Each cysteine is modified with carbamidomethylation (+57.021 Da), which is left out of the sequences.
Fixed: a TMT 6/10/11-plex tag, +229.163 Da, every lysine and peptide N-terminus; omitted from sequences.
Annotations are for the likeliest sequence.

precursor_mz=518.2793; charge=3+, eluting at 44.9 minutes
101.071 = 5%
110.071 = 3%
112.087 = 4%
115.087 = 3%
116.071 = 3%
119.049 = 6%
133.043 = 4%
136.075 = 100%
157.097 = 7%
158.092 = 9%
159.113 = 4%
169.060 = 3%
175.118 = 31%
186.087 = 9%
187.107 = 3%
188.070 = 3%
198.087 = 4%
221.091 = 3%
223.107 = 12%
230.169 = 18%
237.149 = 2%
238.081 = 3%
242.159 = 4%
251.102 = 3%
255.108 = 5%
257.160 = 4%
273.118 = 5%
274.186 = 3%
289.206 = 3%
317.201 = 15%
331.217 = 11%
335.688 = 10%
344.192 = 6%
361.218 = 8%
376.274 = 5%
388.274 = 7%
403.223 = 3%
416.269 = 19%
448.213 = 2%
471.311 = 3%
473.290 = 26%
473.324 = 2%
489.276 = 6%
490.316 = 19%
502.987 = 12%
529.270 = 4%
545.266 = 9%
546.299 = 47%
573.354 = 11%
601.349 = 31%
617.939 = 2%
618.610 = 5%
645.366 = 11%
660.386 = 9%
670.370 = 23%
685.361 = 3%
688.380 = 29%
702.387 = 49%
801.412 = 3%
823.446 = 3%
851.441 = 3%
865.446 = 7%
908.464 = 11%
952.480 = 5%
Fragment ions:
y1+ +R: 175.118
y2+ +V: 274.186
y3+ +S: 361.218
y4+ +Q: 489.276
y5+ +G: 546.299
y6+ +V: 645.366
y7+ +G: 702.387
y8+ +Y: 865.446
y9+ +S: 952.480
b1+ +S: 317.201
b2+ +V: 416.269
b3+ +G: 473.290
b4+ +Q: 601.349
b5+ +S: 688.380
b6+ +Y: 851.441
b7+ +G: 908.464
y1-NH3+: 158.092
y2-NH3+: 257.160
y3-NH3+: 344.192
y5-NH3+: 529.270
y7-NH3+: 685.361
b5-H2O+: 670.370
a1+: 289.206
a2+: 388.274
a4+: 573.354
a5+: 660.386
a6+: 823.446
int. VG: 157.097
int. SV-CO: 159.113
int. GQ: 186.087
int. SV: 187.107
int. YG: 221.091
int. SY-CO: 223.107
int. SY: 251.102
int. GQS-H2O: 255.108
int. GQS: 273.118
imm(Q): 101.071
imm(R-NH3): 112.087
imm(Y): 136.075
cleaved tag: 230.169
Sequences that fit:
- SVGQSYGVGQSVR (confident, 99%)
Modified residues: only the fixed ones
Formula: C63[13C]4H110N19[15N]O22
Theoretical neutral mass: 1551.8208 Da
Precursor mass error: -3.0 ppm
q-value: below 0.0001
Neutral mass: 1551.816 Da

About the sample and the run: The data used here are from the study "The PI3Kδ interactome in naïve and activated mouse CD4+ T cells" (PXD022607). The sample was sourced from Mus musculus. Conditions of this sample: material: CD4+ T cell blasts; extract: streptavidin affinity purification; mixed: p110δ-AviTag vs control pull-down, unstimulated vs TCR-stimulated. Proteolytic enzyme: trypsin. Mass spectrometer Q Exactive Plus, fragmentation HCD.